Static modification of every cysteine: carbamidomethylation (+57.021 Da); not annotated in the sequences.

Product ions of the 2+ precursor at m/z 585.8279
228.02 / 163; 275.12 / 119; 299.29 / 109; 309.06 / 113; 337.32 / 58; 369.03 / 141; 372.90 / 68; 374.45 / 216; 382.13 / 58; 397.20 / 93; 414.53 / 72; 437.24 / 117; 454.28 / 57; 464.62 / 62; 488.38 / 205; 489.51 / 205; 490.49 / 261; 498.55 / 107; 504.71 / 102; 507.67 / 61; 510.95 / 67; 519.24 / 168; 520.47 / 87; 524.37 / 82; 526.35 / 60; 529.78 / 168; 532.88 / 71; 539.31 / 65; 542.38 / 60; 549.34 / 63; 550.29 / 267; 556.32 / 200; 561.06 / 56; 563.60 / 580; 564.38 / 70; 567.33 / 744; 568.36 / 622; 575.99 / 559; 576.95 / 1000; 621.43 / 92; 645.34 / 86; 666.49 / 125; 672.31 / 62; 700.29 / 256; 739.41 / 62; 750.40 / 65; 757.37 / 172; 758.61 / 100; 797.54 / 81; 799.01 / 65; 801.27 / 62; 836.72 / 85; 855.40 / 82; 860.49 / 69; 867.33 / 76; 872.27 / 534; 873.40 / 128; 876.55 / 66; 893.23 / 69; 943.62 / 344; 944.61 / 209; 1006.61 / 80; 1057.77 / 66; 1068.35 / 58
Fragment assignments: 228.02: b2, 275.12: y3, 299.29: b3, 397.20: b4-NH3, 454.28: b5-NH3, 488.38: y5, 576.95: parent-H2O++, 700.29: y7, 739.41: y8-H2O, 757.37: y8, 797.54: b8, 855.40: y9-NH3, 872.27: y9, 873.40: y9 iso1, 943.62: y10, 944.61: y10 iso1, 1006.61: b11-H2O
Proposed peptides:
1. INADGIVNVGAK: 0.99
Modifications: none
Monoisotopic mass: 1169.6404 Da
Precursor error: +0.7 ppm
Share of listed intensity explained: 35%
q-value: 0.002
Protein match: Iron-sulfur cluster biogenesis chaperone, mitochondrial (M408DRAFT_327701, A0A0C3B3W8)
Organism: Serendipita vermifera
Precursor neutral mass: 1169.641 Da
Peptide ends: one end was not made by the enzyme

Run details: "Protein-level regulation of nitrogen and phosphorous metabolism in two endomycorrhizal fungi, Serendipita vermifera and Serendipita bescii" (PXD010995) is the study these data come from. The analysed material came from Serendipita vermifera MAFF 305830. Experimental condition: method: 2D LC-MS/MS, LTQ Orbitrap. The proteins had been digested by trypsin. Fragment masses are of low resolution, good to about 0.5 m/z.